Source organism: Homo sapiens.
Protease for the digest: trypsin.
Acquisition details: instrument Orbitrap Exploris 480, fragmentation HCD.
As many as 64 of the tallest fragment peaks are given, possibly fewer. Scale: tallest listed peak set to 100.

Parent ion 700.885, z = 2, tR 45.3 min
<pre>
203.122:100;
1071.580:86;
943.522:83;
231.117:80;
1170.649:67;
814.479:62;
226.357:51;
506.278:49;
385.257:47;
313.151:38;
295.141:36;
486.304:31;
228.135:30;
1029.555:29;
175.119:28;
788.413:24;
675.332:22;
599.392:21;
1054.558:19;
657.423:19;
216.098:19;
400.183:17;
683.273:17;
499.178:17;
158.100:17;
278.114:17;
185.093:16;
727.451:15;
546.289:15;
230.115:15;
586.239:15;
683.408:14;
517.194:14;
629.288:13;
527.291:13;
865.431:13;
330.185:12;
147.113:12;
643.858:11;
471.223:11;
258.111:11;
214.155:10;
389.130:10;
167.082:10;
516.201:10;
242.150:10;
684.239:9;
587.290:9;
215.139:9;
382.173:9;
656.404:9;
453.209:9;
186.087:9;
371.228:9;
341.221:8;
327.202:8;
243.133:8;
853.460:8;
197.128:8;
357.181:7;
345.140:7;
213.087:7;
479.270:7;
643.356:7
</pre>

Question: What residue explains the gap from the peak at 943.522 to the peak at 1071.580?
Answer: Subtraction gives 128.058, which matches the residue mass of glutamine (Q) (128.059).

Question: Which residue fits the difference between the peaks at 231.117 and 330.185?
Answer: The spacing comes out at 99.068. That corresponds to valine (V), residue mass 99.068.

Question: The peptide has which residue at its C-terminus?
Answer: R = arginine.

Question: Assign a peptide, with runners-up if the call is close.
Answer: MVVQESQLTPLR (high, 99%)

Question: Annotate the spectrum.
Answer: y1+ at 175.12, LT-H2O internal at 197.13, a2+ at 203.12, QL-CO internal at 214.16, LT internal at 215.14, SQ internal at 216.10, VQ internal at 228.14, QE-CO internal at 230.12, b2+ at 231.12, QL internal at 242.15, QE internal at 258.11, VVQ internal at 327.20, b3+ at 330.19, QES internal at 345.14, y3+ at 385.26, y4+ at 486.30, y9-H2O++ at 527.29, b5+ at 587.29, y5+ at 599.39, y6+ at 727.45, y7+ at 814.48, y8+ at 943.52, y9-NH3+ at 1054.56, y9+ at 1071.58, y10+ at 1170.65

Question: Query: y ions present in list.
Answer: y1, y3, y4, y5, y6, y7, y8, y9 and y10.

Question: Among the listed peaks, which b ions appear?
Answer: b2, b3 and b5.

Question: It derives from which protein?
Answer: FRAS1-related extracellular matrix protein 2 (FREM2, Q5SZK8), residues 711 to 722.

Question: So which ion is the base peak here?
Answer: The ion a2+ accounts for m/z 203.122: the first 2 residues (MV), charge 1+, minus CO.